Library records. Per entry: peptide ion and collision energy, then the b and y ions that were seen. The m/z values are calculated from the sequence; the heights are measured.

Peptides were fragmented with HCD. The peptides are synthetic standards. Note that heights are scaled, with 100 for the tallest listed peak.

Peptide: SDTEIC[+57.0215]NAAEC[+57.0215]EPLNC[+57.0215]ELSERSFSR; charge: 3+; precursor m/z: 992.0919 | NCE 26
(175.12 : 5) "y1"
(203.07 : 13) "b2"
(304.11 : 24) "b3"
(326.68 : 3) "y5^2+"
(409.22 : 2) "y3"
(433.16 : 69) "b4"
(434.72 : 8) "y7^2+"
(491.26 : 3) "y8^2+"
(496.25 : 3) "y4"
(546.24 : 26) "b5"
(652.35 : 3) "y5"
(692.82 : 8) "y11^2+"
(706.27 : 8) "b6"
(797.89 : 54) "y13^2+"
(862.41 : 11) "y14^2+"
(891.35 : 14) "b8"
(942.42 : 40) "y15^2+"
(962.39 : 3) "b9"
(1006.94 : 51) "y16^2+"
(1042.46 : 83) "y17^2+"
(1077.98 : 48) "y18^2+"
(1091.43 : 3) "b10"
(1135.00 : 54) "y19^2+"
(1215.02 : 100) "y20^2+"
(1271.56 : 26) "y21^2+"
(1594.76 : 3) "y13"

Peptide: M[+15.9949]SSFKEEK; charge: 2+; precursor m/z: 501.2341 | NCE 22
(147.11 : 57) "y1"
(235.07 : 22) "b2"
(267.15 : 59) "y4^2+"
(276.16 : 100) "y2"
(726.31 : 86) "b6"
(767.39 : 48) "y6"
(854.43 : 33) "y7"

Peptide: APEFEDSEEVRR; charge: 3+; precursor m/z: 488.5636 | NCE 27
(169.10 : 11) "b2"
(175.12 : 3) "y1"
(215.65 : 4) "y3^2+"
(280.17 : 2) "y4^2+"
(298.14 : 4) "b3"
(331.22 : 1) "y2"
(344.69 : 1) "y5^2+"
(388.21 : 22) "y6^2+"
(430.29 : 1) "y3"
(445.21 : 1) "b4"
(445.72 : 11) "y7^2+"
(510.24 : 19) "y8^2+"
(559.33 : 1) "y4"
(574.25 : 1) "b5"
(583.78 : 81) "y9^2+"
(645.29 : 1) "b11^2+"
(648.30 : 100) "y10^2+"
(689.28 : 1) "b6"
(696.82 : 28) "y11^2+"
(775.41 : 1) "y6"
(890.43 : 1) "y7"

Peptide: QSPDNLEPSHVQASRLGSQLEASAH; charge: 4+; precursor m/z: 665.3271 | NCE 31
(156.08 : 100) "y1"
(216.10 : 26) "b2"
(227.11 : 17) "y2"
(313.15 : 1) "b3"
(314.15 : 10) "y3"
(385.18 : 11) "y4"
(428.18 : 2) "b4"
(514.23 : 5) "y5"
(564.29 : 16) "y16^3+"
(584.81 : 1) "y11^2+"
(593.30 : 7) "y17^3+"
(606.30 : 1) "b17^3+"
(625.65 : 65) "y18^3+"
(627.31 : 5) "y6"
(628.32 : 6) "y12^2+"
(663.84 : 14) "y13^2+"
(668.67 : 10) "y19^3+"
(706.36 : 8) "y20^3+"
(727.87 : 32) "y14^2+"
(744.38 : 12) "y21^3+"
(755.37 : 1) "y7"
(777.41 : 34) "y15^2+"
(782.72 : 10) "y22^3+"
(815.07 : 28) "y23^3+"
(842.40 : 2) "y8"
(844.08 : 1) "y24^3+"
(845.93 : 7) "y16^2+"
(880.44 : 3) "b16^2+"
(889.45 : 7) "y17^2+"
(899.42 : 2) "y9"
(908.95 : 2) "b17^2+"
(937.98 : 58) "y18^2+"
(1002.50 : 8) "y19^2+"
(1012.51 : 3) "y10"
(1059.04 : 2) "y20^2+"
(1116.06 : 2) "y21^2+"
(1173.58 : 2) "y22^2+"
(1454.73 : 2) "y14"

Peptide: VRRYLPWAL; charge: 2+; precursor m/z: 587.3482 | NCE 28
(132.10 : 25) "y1"
(203.14 : 47) "y2"
(412.28 : 10) "b3"
(486.27 : 91) "y4"
(486.28 : 91) "b7^2+"
(521.80 : 100) "b8^2+"
(688.43 : 27) "b5"
(918.52 : 13) "y7"

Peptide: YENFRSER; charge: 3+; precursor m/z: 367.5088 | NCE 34
(175.12 : 35) "y1"
(347.69 : 10) "y5^2+"
(391.19 : 17) "y3"
(404.71 : 64) "y6^2+"
(469.23 : 100) "y7^2+"

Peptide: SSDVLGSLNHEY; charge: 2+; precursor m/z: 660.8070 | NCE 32
(175.07 : 10) "b2"
(182.08 : 4) "y1"
(290.10 : 100) "b3"
(389.17 : 29) "b4"
(448.18 : 31) "y3"
(502.25 : 4) "b5"
(559.27 : 1) "b6"
(562.23 : 14) "y4"
(675.31 : 5) "y5"
(762.34 : 11) "y6"
(819.36 : 68) "y7"
(932.45 : 49) "y8"
(1031.52 : 7) "y9"
(1146.54 : 6) "y10"

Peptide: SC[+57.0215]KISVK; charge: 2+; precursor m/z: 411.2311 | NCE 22
(147.11 : 59) "y1"
(246.18 : 4) "y2"
(248.07 : 60) "b2"
(333.21 : 20) "y3"
(367.72 : 39) "y6^2+"
(376.16 : 4) "b3"
(446.30 : 33) "y4"
(489.25 : 15) "b4"
(574.39 : 100) "y5"
(576.28 : 4) "b5"
(675.35 : 38) "b6"
(734.42 : 3) "y6"

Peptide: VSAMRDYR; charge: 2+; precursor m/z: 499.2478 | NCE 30
(175.12 : 6) "y1"
(187.11 : 3) "b2"
(258.14 : 1) "b3"
(338.18 : 100) "y2"
(370.68 : 1) "y5^2+"
(389.19 : 1) "b4"
(406.20 : 1) "y6^2+"
(449.71 : 2) "y7^2+"
(453.21 : 2) "y3"
(545.29 : 2) "b5"
(660.31 : 86) "b6"
(811.39 : 1) "y6"
(823.38 : 2) "b7"
(898.42 : 1) "y7"

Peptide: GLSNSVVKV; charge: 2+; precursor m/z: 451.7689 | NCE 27
(118.09 : 10) "y1"
(171.11 : 33) "b2"
(246.18 : 35) "y2"
(258.14 : 6) "b3"
(345.25 : 14) "y3"
(366.72 : 3) "y7^2+"
(372.19 : 4) "b4"
(393.23 : 1) "b8^2+"
(423.26 : 2) "y8^2+"
(444.32 : 7) "y4"
(531.35 : 16) "y5"
(558.29 : 2) "b6"
(645.39 : 15) "y6"
(657.36 : 4) "b7"
(732.43 : 100) "y7"
(785.45 : 2) "b8"